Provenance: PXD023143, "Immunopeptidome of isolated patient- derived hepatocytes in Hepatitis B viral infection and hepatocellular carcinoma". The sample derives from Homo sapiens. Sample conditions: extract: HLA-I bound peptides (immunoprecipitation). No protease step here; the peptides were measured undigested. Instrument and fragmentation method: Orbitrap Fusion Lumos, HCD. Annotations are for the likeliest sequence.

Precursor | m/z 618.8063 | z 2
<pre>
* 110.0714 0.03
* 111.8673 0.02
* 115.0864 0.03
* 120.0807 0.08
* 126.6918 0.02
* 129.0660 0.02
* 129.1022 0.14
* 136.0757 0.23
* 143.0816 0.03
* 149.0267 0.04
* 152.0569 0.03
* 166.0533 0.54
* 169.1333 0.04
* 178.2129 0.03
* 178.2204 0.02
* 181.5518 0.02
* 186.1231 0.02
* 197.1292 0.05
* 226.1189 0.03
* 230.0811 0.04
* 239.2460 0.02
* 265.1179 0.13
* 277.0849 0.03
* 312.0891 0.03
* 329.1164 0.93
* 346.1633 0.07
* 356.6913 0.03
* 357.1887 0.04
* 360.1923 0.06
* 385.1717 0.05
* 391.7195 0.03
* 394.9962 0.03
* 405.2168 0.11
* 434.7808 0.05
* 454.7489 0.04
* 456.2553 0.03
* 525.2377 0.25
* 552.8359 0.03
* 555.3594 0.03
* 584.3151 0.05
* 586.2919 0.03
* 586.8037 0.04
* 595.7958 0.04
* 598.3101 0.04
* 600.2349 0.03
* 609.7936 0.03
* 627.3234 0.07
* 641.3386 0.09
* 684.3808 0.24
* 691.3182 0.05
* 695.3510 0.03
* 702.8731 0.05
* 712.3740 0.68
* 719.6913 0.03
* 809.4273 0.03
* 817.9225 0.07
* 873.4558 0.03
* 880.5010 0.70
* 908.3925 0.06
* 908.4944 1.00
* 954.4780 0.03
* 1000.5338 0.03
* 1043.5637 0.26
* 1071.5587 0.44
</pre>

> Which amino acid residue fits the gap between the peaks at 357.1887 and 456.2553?
The gap amounts to 99.0666; the matching residue is valine (V) at residue mass 99.0684.

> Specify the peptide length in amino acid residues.
A total of 12 residues.

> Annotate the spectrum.
- y1 +M[Oxidation], 166.0533
- y2 +Y, 329.1164
- y4 +PV, 525.2377
- b3 +AER, 357.1887
- b4 +V, 456.2553
- b6 +GA, 584.3151
- b7 +G, 641.3386
- b8 +A, 712.3740
- b8++, 356.6913
- b9 +P, 809.4273
- b9++, 405.2168
- b10 +V, 908.4944
- b10++, 454.7489
- b11 +Y, 1071.5587
- y2-CH4SO, 265.1179
- b8-NH3, 695.3510
- a8, 684.3808
- a10, 880.5010
- a11, 1043.5637
- prec-CH4SO++, 586.8037
- GA internal, 129.0660
- PV-CO internal, 169.1333
- PV internal, 197.1292
- GAP internal, 226.1189
- PVY internal, 360.1923
- imm Y, 136.0757

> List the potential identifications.
#1 AERVGAGAPVYM[Oxidation] (99%)

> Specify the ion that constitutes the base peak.
Peak at m/z 908.4944, assigned b10: the first 10 residues (AERVGAGAPV), charge 1+.